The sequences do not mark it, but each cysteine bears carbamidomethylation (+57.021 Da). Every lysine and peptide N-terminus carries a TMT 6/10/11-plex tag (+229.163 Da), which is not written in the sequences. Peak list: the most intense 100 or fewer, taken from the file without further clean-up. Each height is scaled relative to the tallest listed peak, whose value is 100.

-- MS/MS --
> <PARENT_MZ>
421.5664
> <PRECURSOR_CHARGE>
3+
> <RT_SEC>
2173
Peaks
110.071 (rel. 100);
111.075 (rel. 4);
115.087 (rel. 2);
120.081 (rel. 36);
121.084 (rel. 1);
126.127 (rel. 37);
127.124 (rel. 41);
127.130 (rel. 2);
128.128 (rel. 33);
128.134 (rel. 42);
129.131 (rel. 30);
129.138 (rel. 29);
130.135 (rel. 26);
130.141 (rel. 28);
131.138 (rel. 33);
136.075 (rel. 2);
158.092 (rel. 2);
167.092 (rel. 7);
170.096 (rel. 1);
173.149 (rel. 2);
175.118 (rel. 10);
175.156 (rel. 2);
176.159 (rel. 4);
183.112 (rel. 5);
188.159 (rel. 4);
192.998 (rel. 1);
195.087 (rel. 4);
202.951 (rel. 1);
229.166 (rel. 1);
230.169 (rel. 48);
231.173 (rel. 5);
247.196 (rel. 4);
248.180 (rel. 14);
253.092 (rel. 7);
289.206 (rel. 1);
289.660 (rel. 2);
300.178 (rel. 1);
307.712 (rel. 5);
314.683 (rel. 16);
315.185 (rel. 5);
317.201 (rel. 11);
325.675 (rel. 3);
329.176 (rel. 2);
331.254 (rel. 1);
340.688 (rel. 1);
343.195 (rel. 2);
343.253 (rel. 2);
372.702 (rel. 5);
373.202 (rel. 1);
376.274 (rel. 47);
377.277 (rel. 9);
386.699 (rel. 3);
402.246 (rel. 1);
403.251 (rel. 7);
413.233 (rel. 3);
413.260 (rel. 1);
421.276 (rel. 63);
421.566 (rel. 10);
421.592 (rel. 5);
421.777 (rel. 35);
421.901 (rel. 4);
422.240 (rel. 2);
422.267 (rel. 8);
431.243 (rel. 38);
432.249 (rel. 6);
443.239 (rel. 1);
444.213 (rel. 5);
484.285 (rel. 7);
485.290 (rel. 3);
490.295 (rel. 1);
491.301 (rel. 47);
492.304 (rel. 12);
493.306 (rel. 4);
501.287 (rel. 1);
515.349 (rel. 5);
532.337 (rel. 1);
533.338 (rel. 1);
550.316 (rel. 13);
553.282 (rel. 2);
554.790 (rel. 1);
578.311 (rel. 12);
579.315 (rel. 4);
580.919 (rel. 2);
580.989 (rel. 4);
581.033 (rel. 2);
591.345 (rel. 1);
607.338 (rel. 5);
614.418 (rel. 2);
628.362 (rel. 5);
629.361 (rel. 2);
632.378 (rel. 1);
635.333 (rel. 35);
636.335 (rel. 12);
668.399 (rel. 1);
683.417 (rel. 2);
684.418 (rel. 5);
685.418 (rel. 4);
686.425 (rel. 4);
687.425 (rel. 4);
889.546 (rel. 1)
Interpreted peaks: 376.274 -> y1+ +K; 491.301 -> y2+ +D; 628.362 -> y3+ +H; 314.683 -> y3++; 343.195 -> y4++ +G; 317.201 -> b1+ +S; 431.243 -> b2+ +N; 578.311 -> b3+ +F; 635.333 -> b4+ +G; 386.699 -> b5++ +H; 444.213 -> b6++ +D; 413.233 -> b2-H2O+; 289.206 -> a1+; 403.251 -> a2+; 550.316 -> a3+; 607.338 -> a4+; 421.566 -> precursor+++; 167.092 -> int(GH-CO); 195.087 -> int(GH); 253.092 -> int(HD); 110.071 -> H immonium; 120.081 -> F immonium; 230.169 -> cleaved tag; 126.127 -> tag reporter; 127.124 -> tag reporter; 127.130 -> tag reporter; 128.128 -> tag reporter; 128.134 -> tag reporter; 129.131 -> tag reporter; 129.138 -> tag reporter; 130.135 -> tag reporter; 130.141 -> tag reporter; 131.138 -> tag reporter; 111.075 -> H immonium isotope; 121.084 -> F immonium isotope; 231.173 -> cleaved tag isotope; 315.185 -> y3++ isotope; 377.277 -> y1+ isotope; 421.901 -> precursor+++ isotope; 432.249 -> b2+ isotope; 492.304 -> y2+ isotope; 493.306 -> y2+ 2nd isotope; 579.315 -> b3+ isotope; 629.361 -> y3+ isotope; 636.335 -> b4+ isotope
Potential peptides:
1. SNFGHDK (almost certain, 99%)
Monoisotopic mass: 1261.6821 Da
Precursor error: -3.7 ppm
Matched intensity: 77%
Precursor neutral mass: 1261.677 Da

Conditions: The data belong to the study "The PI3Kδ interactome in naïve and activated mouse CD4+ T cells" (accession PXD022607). Sample source (organism): Mus musculus. The sample: material: CD4+ T cell blasts; extract: streptavidin affinity purification; mixed: p110δ-AviTag vs control pull-down, unstimulated vs TCR-stimulated. The sample was digested using trypsin. Setup: Q Exactive Plus, HCD.